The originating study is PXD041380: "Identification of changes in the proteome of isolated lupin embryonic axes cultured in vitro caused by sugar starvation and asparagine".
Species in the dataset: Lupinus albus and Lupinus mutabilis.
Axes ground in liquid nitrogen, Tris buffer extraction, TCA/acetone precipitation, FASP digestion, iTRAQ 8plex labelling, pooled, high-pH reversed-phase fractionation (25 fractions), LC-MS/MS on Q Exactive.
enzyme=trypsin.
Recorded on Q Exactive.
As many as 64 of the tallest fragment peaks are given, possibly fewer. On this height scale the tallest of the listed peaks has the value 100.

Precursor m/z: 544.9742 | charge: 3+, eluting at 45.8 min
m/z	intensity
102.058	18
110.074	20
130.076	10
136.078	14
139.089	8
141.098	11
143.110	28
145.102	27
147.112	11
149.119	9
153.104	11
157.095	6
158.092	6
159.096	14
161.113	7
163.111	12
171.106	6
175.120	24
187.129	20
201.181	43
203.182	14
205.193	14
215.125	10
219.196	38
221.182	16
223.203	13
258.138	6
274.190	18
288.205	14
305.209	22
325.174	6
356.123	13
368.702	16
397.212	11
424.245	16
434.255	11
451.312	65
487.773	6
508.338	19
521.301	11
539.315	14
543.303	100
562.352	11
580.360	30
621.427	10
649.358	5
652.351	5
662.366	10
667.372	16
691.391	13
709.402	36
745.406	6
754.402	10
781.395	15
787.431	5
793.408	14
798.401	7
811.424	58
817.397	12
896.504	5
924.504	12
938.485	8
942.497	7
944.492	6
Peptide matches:
1. [+304.2054]-FSQSGIEEK[+304.2054] | high, 99%
Modifications: an iTRAQ 8-plex tag on the N-terminus and an iTRAQ 8-plex tag on K9 | Chemical formula: C58[13C]14H117N17[15N]2O23 | Precursor error: +1.7 ppm | Share of listed intensity explained: 22% | Backbone bonds with an ion: 6 of 8 | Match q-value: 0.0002
Marked peaks:
521.301,b2-H2O
539.315,b2
562.352,y2-H2O
580.360,y2
649.358,b3-H2O
667.372,b3
691.391,y3-H2O
709.402,y3
754.402,b4
793.408,b5-H2O
811.424,b5
924.504,b6